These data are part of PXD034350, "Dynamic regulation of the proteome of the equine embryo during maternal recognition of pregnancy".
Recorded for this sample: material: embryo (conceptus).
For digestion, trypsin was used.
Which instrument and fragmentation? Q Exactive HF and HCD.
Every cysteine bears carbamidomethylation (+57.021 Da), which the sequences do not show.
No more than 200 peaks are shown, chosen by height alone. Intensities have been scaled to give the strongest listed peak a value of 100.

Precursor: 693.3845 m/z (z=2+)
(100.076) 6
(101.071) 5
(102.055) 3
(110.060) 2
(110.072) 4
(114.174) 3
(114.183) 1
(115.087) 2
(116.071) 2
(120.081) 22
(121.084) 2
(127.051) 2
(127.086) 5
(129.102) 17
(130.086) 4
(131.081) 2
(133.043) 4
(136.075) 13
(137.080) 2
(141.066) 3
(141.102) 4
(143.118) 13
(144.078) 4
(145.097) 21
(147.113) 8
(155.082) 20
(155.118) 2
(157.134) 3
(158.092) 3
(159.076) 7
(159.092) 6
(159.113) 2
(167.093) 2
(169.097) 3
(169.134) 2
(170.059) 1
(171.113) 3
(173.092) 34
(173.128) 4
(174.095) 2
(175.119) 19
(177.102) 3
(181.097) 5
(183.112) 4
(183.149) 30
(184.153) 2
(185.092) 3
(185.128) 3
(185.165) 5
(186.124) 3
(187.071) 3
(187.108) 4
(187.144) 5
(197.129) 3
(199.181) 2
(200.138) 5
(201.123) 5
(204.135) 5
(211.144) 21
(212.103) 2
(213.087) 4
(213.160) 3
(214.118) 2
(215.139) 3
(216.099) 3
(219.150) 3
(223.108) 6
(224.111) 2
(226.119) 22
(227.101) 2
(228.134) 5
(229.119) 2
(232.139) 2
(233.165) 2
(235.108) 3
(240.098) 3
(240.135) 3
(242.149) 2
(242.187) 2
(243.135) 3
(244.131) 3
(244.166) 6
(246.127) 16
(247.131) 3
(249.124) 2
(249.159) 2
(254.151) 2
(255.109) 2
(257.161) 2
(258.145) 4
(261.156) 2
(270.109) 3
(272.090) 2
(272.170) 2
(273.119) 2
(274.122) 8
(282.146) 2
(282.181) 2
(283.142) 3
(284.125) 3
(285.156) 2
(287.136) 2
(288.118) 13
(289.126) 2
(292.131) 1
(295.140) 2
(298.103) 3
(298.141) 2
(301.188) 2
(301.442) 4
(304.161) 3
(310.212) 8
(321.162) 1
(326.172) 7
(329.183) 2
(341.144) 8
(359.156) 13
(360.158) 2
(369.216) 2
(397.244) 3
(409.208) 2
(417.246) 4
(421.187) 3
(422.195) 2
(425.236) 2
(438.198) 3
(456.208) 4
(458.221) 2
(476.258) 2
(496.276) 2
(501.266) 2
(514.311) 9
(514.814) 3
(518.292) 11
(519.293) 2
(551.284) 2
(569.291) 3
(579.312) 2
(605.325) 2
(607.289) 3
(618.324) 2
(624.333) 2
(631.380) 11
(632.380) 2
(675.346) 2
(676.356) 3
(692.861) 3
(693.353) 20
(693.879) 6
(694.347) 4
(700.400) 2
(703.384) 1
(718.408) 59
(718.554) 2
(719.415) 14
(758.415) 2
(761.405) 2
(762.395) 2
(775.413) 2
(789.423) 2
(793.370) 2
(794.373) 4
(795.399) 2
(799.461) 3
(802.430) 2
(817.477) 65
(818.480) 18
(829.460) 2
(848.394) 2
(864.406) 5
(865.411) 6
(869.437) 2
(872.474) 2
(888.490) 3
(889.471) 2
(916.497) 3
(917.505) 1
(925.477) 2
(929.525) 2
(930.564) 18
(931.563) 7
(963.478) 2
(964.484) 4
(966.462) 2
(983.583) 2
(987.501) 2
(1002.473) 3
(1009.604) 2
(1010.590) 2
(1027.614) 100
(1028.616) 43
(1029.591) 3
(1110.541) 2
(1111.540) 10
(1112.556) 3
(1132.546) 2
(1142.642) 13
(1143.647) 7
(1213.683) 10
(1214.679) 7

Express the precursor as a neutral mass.
1384.754 Da, calculated as (m/z − 1.00728) × 2.

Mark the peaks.
175.119 = y1 +R, 304.161 = y2 +E, 417.246 = y3 +L, 518.292 = y4 +T, 631.380 = y5 +L, 718.408 = y6 +S, 817.477 = y7 +V, 930.564 = y8 +I, 1027.614 = y9 +P, 514.311 = y9(2+), 1142.642 = y10 +D, 1213.683 = y11 +A, 173.092 = b2 +AT, 244.131 = b3 +A, 359.156 = b4 +D, 456.208 = b5 +P, 569.291 = b6 +I, 158.092 = y1-17, 287.136 = y2-17, 501.266 = y4-17, 700.400 = y6-18, 799.461 = y7-18, 1009.604 = y9-18, 1010.590 = y9-17, 155.082 = b2-18, 226.119 = b3-18, 341.144 = b4-18, 438.198 = b5-18, 551.284 = b6-18, 145.097 = a2, 159.076 = internal AD-28, 159.113 = internal VS-28, 169.097 = internal VS-18, 173.128 = internal SL-28, 183.112 = internal SL-18, 183.149 = internal PI-28, 185.092 = internal DP-28, 185.165 = internal IV-28, 187.071 = internal AD, 187.108 = internal VS, 187.144 = internal LT-28, 197.129 = internal LT-18, 201.123 = internal SL, 211.144 = internal PI, 213.087 = internal DP, 213.160 = internal IV, 215.139 = internal LT, 243.135 = internal LE, 270.109 = internal TAD-18, 284.125 = internal ADP, 288.118 = internal TAD, 310.212 = internal PIV, 326.172 = internal DPI, 397.244 = internal PIVS, 425.236 = internal DPIV, 102.055 = Imm-E, 174.095 = b2 isotope, 184.153 = internal PI-28 isotope, 360.158 = b4 isotope, 514.814 = y9(2+) isotope, 519.293 = y4 isotope, 632.380 = y5 isotope, 719.415 = y6 isotope, 818.480 = y7 isotope, 931.563 = y8 isotope, 1028.616 = y9 isotope, 1143.647 = y10 isotope, 1214.679 = y11 isotope

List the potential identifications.
- ATADPIVSLTLER - 99%